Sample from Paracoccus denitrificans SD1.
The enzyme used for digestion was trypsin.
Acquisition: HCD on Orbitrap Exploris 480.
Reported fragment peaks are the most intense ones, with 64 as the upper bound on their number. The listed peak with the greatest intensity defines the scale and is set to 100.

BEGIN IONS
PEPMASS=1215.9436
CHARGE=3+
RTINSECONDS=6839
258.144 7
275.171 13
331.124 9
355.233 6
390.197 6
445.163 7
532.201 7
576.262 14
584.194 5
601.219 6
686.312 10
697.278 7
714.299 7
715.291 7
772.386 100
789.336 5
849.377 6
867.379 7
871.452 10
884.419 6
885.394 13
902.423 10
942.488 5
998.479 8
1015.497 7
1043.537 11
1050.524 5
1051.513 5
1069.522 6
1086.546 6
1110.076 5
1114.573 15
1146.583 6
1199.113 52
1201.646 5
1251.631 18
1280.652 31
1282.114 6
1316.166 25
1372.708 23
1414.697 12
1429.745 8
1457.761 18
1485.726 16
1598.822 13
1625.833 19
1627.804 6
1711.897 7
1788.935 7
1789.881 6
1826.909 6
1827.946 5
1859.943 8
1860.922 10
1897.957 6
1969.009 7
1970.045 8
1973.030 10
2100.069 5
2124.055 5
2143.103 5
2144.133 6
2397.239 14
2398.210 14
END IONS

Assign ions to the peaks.
| m/z | ion |
|---|---|
| 258.14 | y2-NH3 |
| 275.17 | y2 |
| 331.12 | b3 |
| 355.23 | int GLLA |
| 390.20 | y3 |
| 445.16 | b4 |
| 532.20 | b5 |
| 576.26 | y5 |
| 601.22 | b6-H2O |
| 714.30 | b7-H2O |
| 715.29 | b7-NH3 |
| 772.39 | y7 |
| 789.34 | b8 |
| 871.45 | y8 |
| 884.42 | b9-H2O |
| 885.39 | b9-NH3 |
| 902.42 | b9 |
| 942.49 | y9 |
| 998.48 | b10-NH3 |
| 1015.50 | b10 |
| 1043.54 | y10 |
| 1050.52 | y20++ |
| 1069.52 | b11-NH3 |
| 1086.55 | b11 |
| 1114.57 | y11 |
| 1199.11 | y23++ |
| 1251.63 | y12 |
| 1280.65 | y24++ |
| 1316.17 | y25++ |
| 1372.71 | y26++ |
| 1414.70 | y13 |
| 1457.76 | y28++ |
| 1485.73 | y14 |
| 1598.82 | y15 |
| 1711.90 | y16 |
| 1826.91 | y17 |
| 1897.96 | y18 |
| 1969.01 | y19 |
| 2100.07 | y20 |
| 2143.10 | b21-H2O |
| 2397.24 | y23 |

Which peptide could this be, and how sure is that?
NSENSSLGLLAYPSLMAADILAYHATAVPVGEDQK, 99%

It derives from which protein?
Tryptophan--tRNA ligase (trpS, A1B925), residues 121 to 155.